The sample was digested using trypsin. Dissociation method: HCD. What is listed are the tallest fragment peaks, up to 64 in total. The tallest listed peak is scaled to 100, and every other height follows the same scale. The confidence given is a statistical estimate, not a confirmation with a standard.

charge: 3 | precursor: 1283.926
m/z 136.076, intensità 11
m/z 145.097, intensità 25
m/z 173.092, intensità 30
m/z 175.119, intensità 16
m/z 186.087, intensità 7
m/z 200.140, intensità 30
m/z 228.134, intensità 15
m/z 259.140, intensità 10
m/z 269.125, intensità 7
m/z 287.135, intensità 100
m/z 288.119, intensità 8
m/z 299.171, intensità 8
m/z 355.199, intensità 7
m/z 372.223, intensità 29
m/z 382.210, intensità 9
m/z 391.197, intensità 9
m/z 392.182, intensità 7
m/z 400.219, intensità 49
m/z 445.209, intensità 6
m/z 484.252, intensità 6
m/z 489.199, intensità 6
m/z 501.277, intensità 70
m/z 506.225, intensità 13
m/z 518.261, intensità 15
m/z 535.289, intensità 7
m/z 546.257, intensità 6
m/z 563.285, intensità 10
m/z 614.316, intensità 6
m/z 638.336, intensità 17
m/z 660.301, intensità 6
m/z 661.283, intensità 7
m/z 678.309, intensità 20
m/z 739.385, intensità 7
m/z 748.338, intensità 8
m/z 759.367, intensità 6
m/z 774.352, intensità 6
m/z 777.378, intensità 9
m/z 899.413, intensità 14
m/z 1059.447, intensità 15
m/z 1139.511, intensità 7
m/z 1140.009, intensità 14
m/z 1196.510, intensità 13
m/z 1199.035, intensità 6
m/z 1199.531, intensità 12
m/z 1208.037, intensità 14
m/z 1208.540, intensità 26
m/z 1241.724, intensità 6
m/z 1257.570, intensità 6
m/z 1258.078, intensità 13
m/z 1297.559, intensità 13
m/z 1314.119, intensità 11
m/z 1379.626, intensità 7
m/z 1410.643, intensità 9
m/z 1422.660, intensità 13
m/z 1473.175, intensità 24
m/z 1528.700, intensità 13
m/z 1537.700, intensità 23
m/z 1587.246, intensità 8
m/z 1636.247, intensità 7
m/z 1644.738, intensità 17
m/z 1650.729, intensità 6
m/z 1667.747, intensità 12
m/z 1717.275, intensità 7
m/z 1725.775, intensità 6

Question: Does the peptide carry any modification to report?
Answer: Yes. On the peptide: carbamidomethylation on C26 and carbamidomethylation on C27.

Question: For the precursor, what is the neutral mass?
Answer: That works out to 3848.756 Da: (m/z − 1.00728) × 3.

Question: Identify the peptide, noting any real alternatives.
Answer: TANLYDVETSELVHSLTGHDQELTHC(cam)C(cam)THPTQR
Assignment confidence: almost certain, 99%

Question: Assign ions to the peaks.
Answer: imm(Y) at 136.076; a2 at 145.097; b2 at 173.092; y1 at 175.119; int AN at 186.087; int NL-CO at 200.140; int NL at 228.134; a3 at 259.140; b3-H2O at 269.125; b3 at 287.135; int ANL at 299.171; a4 at 372.223; b4-H2O at 382.210; int NLY at 391.197; int LYD at 392.182; b4 at 400.219; y4-NH3 at 484.252; y4 at 501.277; int NLYD at 506.225; a5 at 535.289; b5-NH3 at 546.257; b5 at 563.285; y5 at 638.336; b6-H2O at 660.301; b6-NH3 at 661.283; b6 at 678.309; y6 at 739.385; b7-H2O at 759.367; b7 at 777.378; y7 at 899.413; y8 at 1059.447; y19++ at 1139.511; y19++ isotope at 1140.009; y9 at 1196.510; y20-H2O++ at 1199.035; y20-NH3++ at 1199.531; y20++ at 1208.037; y20++ isotope at 1208.540; y21++ at 1257.570; y21++ isotope at 1258.078; y10 at 1297.559; y22++ at 1314.119; y11 at 1410.643; y13 at 1667.747; y29-NH3++ at 1717.275; y29++ at 1725.775

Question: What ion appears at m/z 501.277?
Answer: It is y4 at m/z 501.277: the last 4 residues (PTQR), charge 1+.

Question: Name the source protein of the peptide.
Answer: WD repeat-containing protein 37 (WDR37, Q9Y2I8), residues 304 to 336.

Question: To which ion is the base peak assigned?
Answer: The peak at m/z 287.135 is the ion b3, which here means the first 3 residues (TAN), charge 1+.

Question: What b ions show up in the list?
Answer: b2, b3, b4, b5, b6 and b7.